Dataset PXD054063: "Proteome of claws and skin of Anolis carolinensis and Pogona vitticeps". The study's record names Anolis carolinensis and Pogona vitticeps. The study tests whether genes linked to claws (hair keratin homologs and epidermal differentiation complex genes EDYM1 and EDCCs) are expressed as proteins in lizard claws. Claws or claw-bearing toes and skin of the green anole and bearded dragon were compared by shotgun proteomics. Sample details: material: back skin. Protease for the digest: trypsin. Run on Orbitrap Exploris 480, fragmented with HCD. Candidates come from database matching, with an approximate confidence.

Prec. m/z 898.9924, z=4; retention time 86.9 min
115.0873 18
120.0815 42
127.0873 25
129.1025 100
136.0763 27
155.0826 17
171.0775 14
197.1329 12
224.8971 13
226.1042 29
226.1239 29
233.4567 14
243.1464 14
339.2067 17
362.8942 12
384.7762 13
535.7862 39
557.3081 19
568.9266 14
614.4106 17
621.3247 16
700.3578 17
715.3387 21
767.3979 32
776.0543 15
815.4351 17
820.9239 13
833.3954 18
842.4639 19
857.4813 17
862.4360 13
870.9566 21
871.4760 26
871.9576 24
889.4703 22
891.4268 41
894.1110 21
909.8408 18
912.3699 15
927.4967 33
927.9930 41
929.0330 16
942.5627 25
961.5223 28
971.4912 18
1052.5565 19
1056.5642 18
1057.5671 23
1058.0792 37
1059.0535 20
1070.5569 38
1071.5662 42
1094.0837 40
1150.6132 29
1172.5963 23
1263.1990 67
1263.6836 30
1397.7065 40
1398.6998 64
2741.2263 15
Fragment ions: 614.4106 y6 | 1056.5642 y11 | 1397.7065 y14 +PED | 870.9566 y18^2 | 927.4967 y19^2 +I | 1057.5671 y21^2 +FI | 715.3387 b7 | 971.4912 b9 +QK | 1070.5569 b10 +V | 535.7862 b10^2 | 862.4360 y18-NH3^2 | 1052.5565 b10-H2O | 243.1464 internal GGK | 557.3081 internal PQIAF | 120.0815 Imm-F | 927.9930 y19^2 13C | 1071.5662 b10 13C | 1398.6998 y14 13C
Best candidate: EAGSRVDQKVPQIAFIITGGKPEDDGQAAALALAR - strong, 90%
Calculated monoisotopic mass: 3591.9009 Da
Mass error: +11.0 ppm
Matched intensity: 34%
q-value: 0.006
Protein's organism: Pogona vitticeps